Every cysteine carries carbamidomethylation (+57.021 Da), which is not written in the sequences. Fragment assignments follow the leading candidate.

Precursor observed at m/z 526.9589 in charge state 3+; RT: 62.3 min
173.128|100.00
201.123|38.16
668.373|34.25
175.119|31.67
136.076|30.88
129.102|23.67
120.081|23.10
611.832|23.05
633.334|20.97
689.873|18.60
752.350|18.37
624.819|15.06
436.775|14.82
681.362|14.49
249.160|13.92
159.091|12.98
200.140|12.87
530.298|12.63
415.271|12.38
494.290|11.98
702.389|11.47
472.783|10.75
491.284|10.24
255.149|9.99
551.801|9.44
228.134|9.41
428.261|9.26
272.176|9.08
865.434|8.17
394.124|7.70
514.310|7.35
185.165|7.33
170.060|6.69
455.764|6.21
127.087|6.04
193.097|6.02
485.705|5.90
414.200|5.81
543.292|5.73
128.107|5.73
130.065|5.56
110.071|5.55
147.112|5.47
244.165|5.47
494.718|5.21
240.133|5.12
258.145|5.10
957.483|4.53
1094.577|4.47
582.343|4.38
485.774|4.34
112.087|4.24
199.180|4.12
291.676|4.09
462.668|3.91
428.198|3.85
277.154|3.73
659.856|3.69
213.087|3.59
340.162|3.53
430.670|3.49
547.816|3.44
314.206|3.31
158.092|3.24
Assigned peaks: 175.12 y1 +R; 436.78 y7++; 494.29 y8++ +D; 551.80 y9++ +D; 633.33 y10++ +Y; 689.87 y11++ +L; 201.12 b2 +SL; 314.21 b3 +L; 158.09 y1-NH3; 514.31 y4-NH3; 428.26 y7-NH3++; 485.77 y8-NH3++; 543.29 y9-NH3++; 681.36 y11-NH3++; 173.13 a2; 249.16 internal LY-CO; 277.15 internal LY; 394.12 internal YDD; 112.09 Imm-R-NH3; 136.08 Imm-Y
Likeliest peptide: SLLYDDVAK[Carbamyl]SLRR
Estimated probability: 0.80
Neutral mass: 1577.855 Da

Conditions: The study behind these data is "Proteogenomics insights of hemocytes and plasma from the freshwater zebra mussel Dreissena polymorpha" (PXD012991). In terms of species, the sample is from Dreissena polymorpha. Digested with trypsin. The instrument in this experiment was Q Exactive.